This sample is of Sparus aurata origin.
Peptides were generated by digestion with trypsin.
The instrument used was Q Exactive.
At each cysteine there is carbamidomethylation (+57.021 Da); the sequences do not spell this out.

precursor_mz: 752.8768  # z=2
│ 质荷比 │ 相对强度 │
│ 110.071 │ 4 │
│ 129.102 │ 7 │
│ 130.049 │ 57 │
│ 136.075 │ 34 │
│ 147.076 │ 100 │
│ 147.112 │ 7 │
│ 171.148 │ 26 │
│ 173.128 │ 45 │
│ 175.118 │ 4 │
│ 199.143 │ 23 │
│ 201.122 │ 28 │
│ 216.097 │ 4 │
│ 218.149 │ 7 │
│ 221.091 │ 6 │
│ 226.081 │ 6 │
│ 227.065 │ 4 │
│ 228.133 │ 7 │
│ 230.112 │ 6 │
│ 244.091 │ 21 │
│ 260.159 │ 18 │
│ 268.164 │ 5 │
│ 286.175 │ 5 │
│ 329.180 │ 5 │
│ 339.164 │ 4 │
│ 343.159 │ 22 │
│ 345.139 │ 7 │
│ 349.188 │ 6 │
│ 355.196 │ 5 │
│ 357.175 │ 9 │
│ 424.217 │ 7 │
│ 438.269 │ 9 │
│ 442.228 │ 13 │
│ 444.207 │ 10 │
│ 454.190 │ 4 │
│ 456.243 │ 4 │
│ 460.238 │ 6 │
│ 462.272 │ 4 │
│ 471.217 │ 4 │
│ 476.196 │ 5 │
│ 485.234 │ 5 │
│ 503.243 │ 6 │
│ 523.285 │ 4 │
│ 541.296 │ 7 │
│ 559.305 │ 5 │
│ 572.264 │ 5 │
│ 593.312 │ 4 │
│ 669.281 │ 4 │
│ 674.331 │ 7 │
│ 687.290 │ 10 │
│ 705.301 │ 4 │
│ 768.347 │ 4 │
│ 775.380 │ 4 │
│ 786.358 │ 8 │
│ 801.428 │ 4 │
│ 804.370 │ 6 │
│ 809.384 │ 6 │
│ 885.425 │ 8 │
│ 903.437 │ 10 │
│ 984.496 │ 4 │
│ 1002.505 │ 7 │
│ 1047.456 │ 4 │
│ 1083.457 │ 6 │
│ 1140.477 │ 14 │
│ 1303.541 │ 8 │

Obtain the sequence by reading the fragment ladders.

Precursor neutral mass is 1503.739 Da (m/z 752.8768, charge state 2+).

In the y series, reading runs from the C-terminus and begins at water plus a proton (19.018):
y1 147.076: +128.058 = Q
y2 260.159: +113.083 = L/I
y4 503.243: +243.084 = a gap that could be D + Q, or E + N, or G + W
Step from the final y ion to the whole peptide (MH+): 1001.50 = a gap that this step does not resolve

Reading the b ions from the N-terminus, with a proton (1.007) as the start:
b2 199.143: +198.136 = maybe V + V
b3 286.175: +87.032 = S
b5 460.238: +174.063 = maybe S + S
b6 559.305: +99.067 = V
b7 674.331: +115.026 = D
b8 775.380: +101.049 = T
b9 903.437: +128.057 = Q
b10 1002.505: +99.068 = V

Together the steps give (198.136 Da)S(174.063 Da)VDTQV(243.084 Da)LQ, with each open stretch written as its mass. Mass does not tell L from I, so L stands for either.

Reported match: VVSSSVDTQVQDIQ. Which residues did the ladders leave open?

The gap of 198.136 is VV, calculated 198.137.
The gap of 174.063 is SS, calculated 174.064.
The gap of 243.084 is QD, calculated 243.086.
The peptide's calculated mass is 1503.742 Da.

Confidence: 99%
Labelled peaks:
147.076 y1
130.049 y1-NH3
171.148 a2
199.143 b2
343.159 int VQD
244.091 int QD
260.159 y2
442.228 b5-H2O
444.207 int VDTQ
903.437 b9
357.175 y3-H2O
885.425 b9-H2O
541.296 b6-H2O
674.331 b7
345.139 int DTQ
1002.505 b10
228.133 int QV
230.112 int TQ
503.243 y4
460.238 b5
286.175 b3
329.180 int TQV
485.234 y4-H2O
559.305 b6
268.164 b3-H2O
355.196 b4-H2O
775.380 b8
984.496 b10-H2O
456.243 int VQDI
471.217 int QVQD
216.097 int QD-CO